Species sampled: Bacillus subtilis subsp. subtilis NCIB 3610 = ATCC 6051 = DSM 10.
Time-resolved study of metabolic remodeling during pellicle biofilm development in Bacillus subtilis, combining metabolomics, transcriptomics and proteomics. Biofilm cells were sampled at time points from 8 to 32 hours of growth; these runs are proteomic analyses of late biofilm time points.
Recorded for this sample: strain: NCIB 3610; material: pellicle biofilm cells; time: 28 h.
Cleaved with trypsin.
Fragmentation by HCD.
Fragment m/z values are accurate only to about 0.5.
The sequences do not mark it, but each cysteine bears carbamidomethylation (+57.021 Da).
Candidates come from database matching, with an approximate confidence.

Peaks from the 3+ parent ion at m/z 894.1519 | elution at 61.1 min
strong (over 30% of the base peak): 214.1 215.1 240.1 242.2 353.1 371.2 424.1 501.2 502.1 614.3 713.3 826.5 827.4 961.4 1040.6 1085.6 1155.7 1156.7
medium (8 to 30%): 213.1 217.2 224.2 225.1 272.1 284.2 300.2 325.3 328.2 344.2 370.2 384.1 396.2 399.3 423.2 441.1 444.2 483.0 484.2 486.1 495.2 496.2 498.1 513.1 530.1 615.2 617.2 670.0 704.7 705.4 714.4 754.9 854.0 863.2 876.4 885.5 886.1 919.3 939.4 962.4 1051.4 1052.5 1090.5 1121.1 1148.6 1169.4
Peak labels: a2 at 214.1, b2-H2O at 224.2, b2-NH3 at 225.1, b2 at 242.2, y2-H2O at 272.1, b3-NH3 at 353.1, b3 at 370.2, b4-H2O at 423.2, b5-NH3 at 495.2, y4 at 501.2, y4 iso1 at 502.1, y5 at 614.3, y5 iso1 at 615.2, y6 at 713.3, y6 iso1 at 714.4, y7 or b9 at 826.5, y8 at 939.4, y9 at 1040.6, b21^2+ at 1090.5, y21^2+ at 1121.1, y10 at 1155.7
Match: QLQAAGGISAMK(but)EAVDTLIVIPNDR
Match probability: 0.35